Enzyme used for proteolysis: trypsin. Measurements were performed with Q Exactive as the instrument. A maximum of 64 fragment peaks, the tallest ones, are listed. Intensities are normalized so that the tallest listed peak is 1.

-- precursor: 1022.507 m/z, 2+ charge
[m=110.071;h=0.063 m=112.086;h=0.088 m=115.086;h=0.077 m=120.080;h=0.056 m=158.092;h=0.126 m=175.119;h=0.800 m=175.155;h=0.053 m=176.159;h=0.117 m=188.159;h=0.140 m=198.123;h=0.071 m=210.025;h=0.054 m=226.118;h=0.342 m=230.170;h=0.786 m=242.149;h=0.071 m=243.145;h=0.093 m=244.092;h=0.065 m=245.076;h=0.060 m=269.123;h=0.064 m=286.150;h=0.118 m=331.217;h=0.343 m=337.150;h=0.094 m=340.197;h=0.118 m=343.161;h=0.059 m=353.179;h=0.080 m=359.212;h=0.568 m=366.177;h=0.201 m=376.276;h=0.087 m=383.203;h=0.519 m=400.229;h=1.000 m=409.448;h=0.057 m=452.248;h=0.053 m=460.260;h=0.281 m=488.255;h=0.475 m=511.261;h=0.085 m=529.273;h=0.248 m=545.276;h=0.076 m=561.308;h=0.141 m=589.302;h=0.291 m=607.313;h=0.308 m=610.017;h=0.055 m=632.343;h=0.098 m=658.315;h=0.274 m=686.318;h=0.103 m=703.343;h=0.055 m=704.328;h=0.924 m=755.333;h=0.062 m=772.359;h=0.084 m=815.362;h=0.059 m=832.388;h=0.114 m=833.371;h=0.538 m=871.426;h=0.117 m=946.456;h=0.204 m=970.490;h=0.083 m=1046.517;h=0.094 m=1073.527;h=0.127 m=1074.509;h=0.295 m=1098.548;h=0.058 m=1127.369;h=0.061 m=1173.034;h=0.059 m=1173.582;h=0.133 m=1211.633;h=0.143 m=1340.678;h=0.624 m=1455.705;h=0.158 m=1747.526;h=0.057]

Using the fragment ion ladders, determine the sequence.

The neutral mass is 2042.999 Da for the 2+ precursor at m/z 1022.507.

y ions in order from the C-terminus, measured from water plus a proton (19.018):
y1 175.119: +156.101 = R
y3 400.229: +225.110 = possibly P + Q (order not shown)
y4 529.273: +129.044 = E
y5 658.315: +129.042 = E
y6 772.359: +114.044 = N
y7 871.426: +99.067 = V
y8 970.490: +99.064 = V
y9 1098.548: +128.058 = Q
y10 1211.633: +113.085 = L/I
y11 1340.678: +129.045 = E
y12 1455.705: +115.027 = possibly D
The whole peptide (MH+) lies 588.30 above the last y ion, matching residues left unassigned

b ladder, read from the N-terminal end, beginning with a proton (1.007):
b1 359.212: +358.205 = E with the terminal +229.16
b2 488.255: +129.043 = E
b3 589.302: +101.047 = T
b4 704.328: +115.026 = possibly D
b5 833.371: +129.043 = E
b6 946.456: +113.085 = L/I
b7 1074.509: +128.053 = Q
b8 1173.582: +99.073 = V

Result: (+229.16)-EET<gap 115.026>ELQVVNEE<gap 225.110>R, incomplete where a mass is shown. Each L may be isoleucine.

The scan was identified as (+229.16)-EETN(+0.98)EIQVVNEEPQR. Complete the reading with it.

Gap 115.026 -> N(+0.98) (115.027)
Gap 225.110 -> PQ (225.111)
Peptide mass: 2042.996 Da (calculated).

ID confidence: confident
Ions assigned: {"immonium R-NH3": 112.086, "y1-NH3": 158.092, "y1": 175.119, "int PQ-CO": 198.123, "int PQ": 226.118, "whole tag": 230.170, "int IQ": 242.149, "int NE": 244.092, "int N(+0.98)E": 245.076, "y2-NH3": 286.150, "a1": 331.217, "int VNE": 343.161, "b1": 359.212, "y3-NH3": 383.203, "y3": 400.229, "a2": 460.260, "b2": 488.255, "y4-H2O": 511.261, "y4": 529.273, "a3": 561.308, "b3": 589.302, "y5": 658.315, "b4-H2O": 686.318, "b4": 704.328, "y6-NH3": 755.333, "y6": 772.359, "b5-H2O": 815.362, "b5": 833.371, "y7": 871.426, "b6": 946.456, "y8": 970.490, "a7": 1046.517, "b7": 1074.509, "y9": 1098.548, "b8": 1173.582, "y10": 1211.633, "y11": 1340.678, "y12": 1455.705}